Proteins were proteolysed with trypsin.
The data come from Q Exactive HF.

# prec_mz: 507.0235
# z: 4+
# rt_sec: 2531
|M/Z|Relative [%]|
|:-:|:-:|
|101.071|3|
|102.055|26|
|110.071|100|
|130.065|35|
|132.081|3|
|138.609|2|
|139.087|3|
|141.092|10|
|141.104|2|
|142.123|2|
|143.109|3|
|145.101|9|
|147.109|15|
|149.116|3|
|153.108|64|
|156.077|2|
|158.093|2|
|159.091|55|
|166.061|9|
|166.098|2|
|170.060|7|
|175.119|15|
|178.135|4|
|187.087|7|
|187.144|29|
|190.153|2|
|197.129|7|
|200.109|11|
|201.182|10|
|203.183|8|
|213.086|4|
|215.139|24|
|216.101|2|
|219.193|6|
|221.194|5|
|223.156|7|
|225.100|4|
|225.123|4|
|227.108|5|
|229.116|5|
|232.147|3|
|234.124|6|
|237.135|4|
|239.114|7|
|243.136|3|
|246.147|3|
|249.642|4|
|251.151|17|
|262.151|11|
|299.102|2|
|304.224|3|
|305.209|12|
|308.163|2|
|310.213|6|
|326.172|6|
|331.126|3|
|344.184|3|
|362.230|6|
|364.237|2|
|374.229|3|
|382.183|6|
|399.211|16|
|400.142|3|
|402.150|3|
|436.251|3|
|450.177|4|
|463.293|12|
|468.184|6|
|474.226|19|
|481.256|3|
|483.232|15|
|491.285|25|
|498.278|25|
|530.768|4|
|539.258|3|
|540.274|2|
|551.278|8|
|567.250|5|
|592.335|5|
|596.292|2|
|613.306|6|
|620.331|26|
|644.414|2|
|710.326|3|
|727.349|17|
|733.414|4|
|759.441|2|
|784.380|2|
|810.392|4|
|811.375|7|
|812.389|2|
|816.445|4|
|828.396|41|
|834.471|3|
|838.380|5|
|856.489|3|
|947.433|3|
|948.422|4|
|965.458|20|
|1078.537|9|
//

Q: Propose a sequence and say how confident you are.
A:
1. [iTRAQ8plex]-WELTILHTNDVHSR, 99%

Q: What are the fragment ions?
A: 102.06: E immonium; 110.07: H immonium; 158.09: y1-NH3; 159.09: W immonium; 175.12: y1; 187.14: LT-CO internal; 197.13: LT-H2O internal; 200.11: y3++; 215.14: LT internal; 223.16: LH-CO internal; 225.10: HS internal; 225.12: EL-H2O internal; 237.14: VH internal; 239.11: HT internal; 243.14: EL internal; 249.64: y4++; 251.15: LH internal; 262.15: y2; 326.17: ELT-H2O internal; 331.13: TND internal; 344.18: ELT internal; 364.24: ILH internal; 382.18: y3-NH3; 399.21: y3; 463.29: a1; 468.18: HTND internal; 474.23: y8-H2O++; 481.26: y4-NH3; 483.23: y8++; 498.28: y4; 530.77: y9-H2O++; 592.34: a2; 613.31: y5; 620.33: b2; 710.33: y6-NH3; 727.35: y6; 733.41: b3; 810.39: y7-H2O; 811.38: y7-NH3; 828.40: y7; 834.47: b4; 947.43: y8-H2O; 948.42: y8-NH3; 965.46: y8; 1078.54: y9